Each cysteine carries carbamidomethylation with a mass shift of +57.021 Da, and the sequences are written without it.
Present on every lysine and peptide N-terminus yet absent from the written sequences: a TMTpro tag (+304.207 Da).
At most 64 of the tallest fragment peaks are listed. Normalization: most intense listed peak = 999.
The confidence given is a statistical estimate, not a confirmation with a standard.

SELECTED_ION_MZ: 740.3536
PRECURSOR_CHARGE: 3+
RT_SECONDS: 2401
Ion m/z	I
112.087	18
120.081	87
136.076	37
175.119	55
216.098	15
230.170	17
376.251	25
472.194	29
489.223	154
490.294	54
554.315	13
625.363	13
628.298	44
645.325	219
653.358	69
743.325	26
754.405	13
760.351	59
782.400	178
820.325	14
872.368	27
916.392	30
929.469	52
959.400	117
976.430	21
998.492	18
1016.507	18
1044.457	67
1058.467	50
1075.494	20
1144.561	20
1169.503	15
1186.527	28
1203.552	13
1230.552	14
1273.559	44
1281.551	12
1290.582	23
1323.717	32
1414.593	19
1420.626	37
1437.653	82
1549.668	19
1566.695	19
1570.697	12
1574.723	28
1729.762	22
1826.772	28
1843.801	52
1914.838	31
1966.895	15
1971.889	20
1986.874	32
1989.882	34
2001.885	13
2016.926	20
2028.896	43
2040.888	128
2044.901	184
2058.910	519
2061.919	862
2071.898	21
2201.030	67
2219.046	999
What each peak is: 175.12 (y1 +R), 489.22 (y4 +PGC), 645.33 (y5 +R), 760.35 (y6 +D), 976.43 (y8 +SE), 1075.49 (y9 +V), 1203.55 (y10 +Q), 1290.58 (y11 +S), 1437.65 (y12 +F), 1566.70 (y13 +E), 1729.76 (y14 +Y), 1843.80 (y15 +N), 376.25 (b1 +A), 490.29 (b2 +N), 653.36 (b3 +Y), 782.40 (b4 +E), 929.47 (b5 +F), 1016.51 (b6 +S), 1144.56 (b7 +Q), 1574.72 (b11), 472.19 (y4-NH3), 628.30 (y5-NH3), 743.33 (y6-NH3), 872.37 (y7-NH3), 959.40 (y8-NH3), 1058.47 (y9-NH3), 1186.53 (y10-NH3), 1273.56 (y11-NH3), 1420.63 (y12-NH3), 1549.67 (y13-NH3), 1826.77 (y15-NH3), 998.49 (b6-H2O), 625.36 (a3), 754.41 (a4), 2219.05 (precursor), 112.09 (imm(R-NH3)), 120.08 (imm(F)), 136.08 (imm(Y))
First choice: ANYEFSQVSEDRPGCR
Probability: 0.99
Formula: C87[13C]7H144N26[15N]2O32S | Mass error: -0.4 ppm | Share of listed intensity explained: 56% | Species: Rattus norvegicus | Residues whose order the peaks leave open: S9-E10, P13-C15

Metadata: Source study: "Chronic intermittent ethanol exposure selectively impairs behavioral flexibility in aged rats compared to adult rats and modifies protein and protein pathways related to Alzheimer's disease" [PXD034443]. Sample origin: Rattus norvegicus. Experimental condition: material: hippocampus; time: aged (70 weeks old at start); tmt mix: ethanol gavage and water gavage rats; fraction: 16. The peptides come from proteins digested with trypsin. MS used: Q Exactive HF.